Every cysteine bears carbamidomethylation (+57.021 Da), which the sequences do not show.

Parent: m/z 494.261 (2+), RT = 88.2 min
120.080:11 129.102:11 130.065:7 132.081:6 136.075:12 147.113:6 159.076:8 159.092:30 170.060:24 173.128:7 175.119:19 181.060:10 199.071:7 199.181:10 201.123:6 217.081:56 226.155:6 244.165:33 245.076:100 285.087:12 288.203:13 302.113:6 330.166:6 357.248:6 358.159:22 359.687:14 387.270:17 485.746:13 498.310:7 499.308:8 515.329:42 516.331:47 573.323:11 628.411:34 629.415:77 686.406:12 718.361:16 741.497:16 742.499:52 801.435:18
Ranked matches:
* WDLSELPK (confidence 99%)
Chemical formula: C46H70N10O14
Explained intensity: 18%
Protein's organism: Cricetulus griseus
Measured neutral mass: 986.507 Da
Residues the ladder does not order: S4-E5
Identified fragments: 244.165 -> y2; 159.092 -> imm(W); 801.435 -> y7; 485.746 -> precursor-NH3^2; 686.406 -> y6; 129.102 -> y1-H2O; 573.323 -> y5; 302.113 -> b2; 226.155 -> y2-H2O; 357.248 -> y3; 147.113 -> y1
Probably mixed in: DELLQVLR (2+), giving 175.119 -> y1; 245.076 -> b2; 288.203 -> y2; 358.159 -> b3; 387.270 -> y3; 515.329 -> y4; 628.411 -> y5; 741.497 -> y6

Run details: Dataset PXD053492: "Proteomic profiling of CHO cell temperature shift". The origin of the sample is Cricetulus griseus. Recorded for this sample: strain: CHO-K1 (monoclonal antibody producing); material: cells; medium: SFM-II; treatment: 37 °C (no shift). Peptides were produced with trypsin as the protease. Instrument = Orbitrap Eclipse; fragmentation = HCD.